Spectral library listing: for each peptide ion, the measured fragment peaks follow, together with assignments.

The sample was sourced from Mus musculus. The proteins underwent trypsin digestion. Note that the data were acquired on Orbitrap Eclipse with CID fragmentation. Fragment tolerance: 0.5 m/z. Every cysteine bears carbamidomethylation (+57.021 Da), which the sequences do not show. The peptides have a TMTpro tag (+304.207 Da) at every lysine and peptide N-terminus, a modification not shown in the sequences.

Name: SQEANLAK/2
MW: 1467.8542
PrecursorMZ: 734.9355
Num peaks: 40
230.22 2
305.34 2
388.32 2
392.30 3 b1
451.46 11 y1
520.39 4 b2
522.55 11 y2
635.45 5 y3
649.36 7 b3
702.94 8
712.42 2
714.05 7
714.71 1
717.69 2
720.45 6 b4
726.19 25 parent-H2O 2+
727.17 3
749.46 4 y4
820.57 9 y5
834.45 8 b5
919.46 3 a6
947.48 14 b6
949.45 6 y6
1018.50 19 b7
1019.51 2 b7 13C
1036.48 2
1060.51 2
1077.57 5 y7
1164.70 4
1239.72 12
1296.59 6
1297.45 2
1297.90 2
1307.59 2
1308.65 7
1312.48 2
1313.59 6
1314.65 100
1315.70 12
1342.60 3
Confidence in the match: 99%

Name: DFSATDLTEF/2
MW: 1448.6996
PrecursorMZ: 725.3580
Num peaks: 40
277.18 3 y2-H2O
295.07 3 y2
396.27 4 y3
462.32 2
471.08 4
509.21 2 y4
527.73 9
528.27 5
529.94 3
566.89 1
567.48 2
569.31 30
570.33 2
578.36 11
586.22 5
610.09 1
613.07 1
624.69 5
633.20 2
633.79 100
634.66 8
642.72 28
643.45 4
654.29 4 b3
693.37 2
694.19 2
694.69 2
698.76 4
707.26 4
710.01 2
716.32 8 parent-H2O 2+
793.64 1
826.35 2 b5
895.79 1
941.53 6 b6
975.80 2
1054.43 15 b7
1055.64 2
1155.52 13 b8
1156.36 2 b8 13C
Confidence in the match: 99%

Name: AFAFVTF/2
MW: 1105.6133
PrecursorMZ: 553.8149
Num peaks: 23
166.12 2 y1
249.05 1
267.07 27 y2
366.22 3 y3
371.22 2
420.83 27
449.33 1
457.26 2
462.30 5
470.82 3
471.35 100
472.31 2
496.16 4
509.21 1
513.32 2 y4
518.30 1
535.92 12
544.93 22 parent-H2O 2+
594.37 3 b3
741.44 10 b4
840.53 54 b5
841.47 5 b5 13C
941.47 3 b6
Confidence in the match: 99%